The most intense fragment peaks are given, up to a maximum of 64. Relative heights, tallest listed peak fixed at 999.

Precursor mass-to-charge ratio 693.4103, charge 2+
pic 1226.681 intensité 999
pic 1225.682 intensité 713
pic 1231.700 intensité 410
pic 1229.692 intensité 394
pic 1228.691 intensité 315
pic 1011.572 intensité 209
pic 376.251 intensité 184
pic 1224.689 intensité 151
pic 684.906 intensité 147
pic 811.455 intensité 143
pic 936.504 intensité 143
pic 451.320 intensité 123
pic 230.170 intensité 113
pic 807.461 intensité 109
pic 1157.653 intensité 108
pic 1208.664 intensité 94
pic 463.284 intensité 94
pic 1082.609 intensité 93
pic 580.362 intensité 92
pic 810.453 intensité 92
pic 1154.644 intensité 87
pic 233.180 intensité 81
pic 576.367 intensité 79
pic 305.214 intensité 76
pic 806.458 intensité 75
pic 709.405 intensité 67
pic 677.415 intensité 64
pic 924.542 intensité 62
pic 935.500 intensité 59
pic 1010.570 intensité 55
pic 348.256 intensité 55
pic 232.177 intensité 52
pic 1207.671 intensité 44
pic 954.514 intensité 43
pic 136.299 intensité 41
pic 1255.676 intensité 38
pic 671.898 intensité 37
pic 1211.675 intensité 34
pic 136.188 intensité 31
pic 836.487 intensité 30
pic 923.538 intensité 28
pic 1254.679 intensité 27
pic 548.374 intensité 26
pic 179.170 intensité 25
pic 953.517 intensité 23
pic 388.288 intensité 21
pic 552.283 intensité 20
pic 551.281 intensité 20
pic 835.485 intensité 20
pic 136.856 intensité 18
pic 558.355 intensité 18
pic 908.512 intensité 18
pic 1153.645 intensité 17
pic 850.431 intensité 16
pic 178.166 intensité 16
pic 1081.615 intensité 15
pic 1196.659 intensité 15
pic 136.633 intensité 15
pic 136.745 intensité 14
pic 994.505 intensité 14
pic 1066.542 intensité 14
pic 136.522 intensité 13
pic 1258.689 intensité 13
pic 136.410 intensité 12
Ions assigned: 451.320 y1; 580.362 y2; 709.405 y3; 810.453 y4; 923.538 y5; 1010.570 y6; 376.251 b1; 463.284 b2; 576.367 b3; 677.415 b4; 806.458 b5; 935.500 b6; 558.355 b3-H2O; 348.256 a1; 548.374 a3; 305.214 tag ion
Plausible peptides:
- (+304.21)-ASLTEEK(+304.21), secure
Modifications: a TMTpro tag on the N-terminus and a TMTpro tag on K7 | Theoretical neutral mass: 1384.8059 Da | Precursor error: +0.1 ppm | Intensity explained: 19% | Bonds covered: 6 of 6 | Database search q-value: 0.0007 | Neutral mass: 1384.806 Da

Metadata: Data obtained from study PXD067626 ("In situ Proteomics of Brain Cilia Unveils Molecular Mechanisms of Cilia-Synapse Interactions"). The biological source of the sample is Mus musculus. Experimental condition: extract: streptavidin-enriched biotinylated proteins; fraction: fraction 4. Enzyme used for proteolysis: trypsin. Fragmentation used: HCD.